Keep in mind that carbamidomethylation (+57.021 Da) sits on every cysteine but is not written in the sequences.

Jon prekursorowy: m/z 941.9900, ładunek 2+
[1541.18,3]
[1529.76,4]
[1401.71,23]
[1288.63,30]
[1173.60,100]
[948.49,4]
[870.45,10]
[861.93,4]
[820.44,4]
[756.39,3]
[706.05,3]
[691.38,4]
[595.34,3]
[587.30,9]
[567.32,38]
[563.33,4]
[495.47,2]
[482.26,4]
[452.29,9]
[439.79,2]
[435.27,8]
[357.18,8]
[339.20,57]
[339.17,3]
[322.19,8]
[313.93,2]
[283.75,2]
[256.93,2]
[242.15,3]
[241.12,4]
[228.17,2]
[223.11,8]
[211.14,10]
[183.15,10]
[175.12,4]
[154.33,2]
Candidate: (+42.01)-TPLQLDPQQEQQLFR (confident, 99%)
PTMs: acetylation on the N-terminus
Elemental formula: C83H131N23O27
Precursor mass error: +3.7 ppm
Intensity explained: 94%
Backbone bonds with an ion: 13 of 14
Protein match: GAS2-like protein 1 (GAS2L1, Q99501)
Location: 505-519
Protein's organism: Homo sapiens
Neutral mass: 1881.965 Da
Stretches of unproven order: P7-Q8
Labelled peaks:
175.12  y1
322.19  y2
435.27  y3
563.33  y4
691.38  y5
820.44  y6
948.49  y7
1173.60  y9
587.30  y9 2+
1288.63  y10
1401.71  y11
1529.76  y12
870.45  y14 2+
241.12  b2
482.26  b4
595.34  b5
756.39  y12-H2O 2+
861.93  y14-NH3 2+
223.11  b2-H2O
183.15  internal PL-CO
211.14  internal PL
242.15  internal LQ
339.20  internal PLQ
357.18  internal QLD
452.29  internal PLQL
567.32  internal PLQLD

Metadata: Organism(s): Homo sapiens. Proteolysis: trypsin. These are HCD spectra.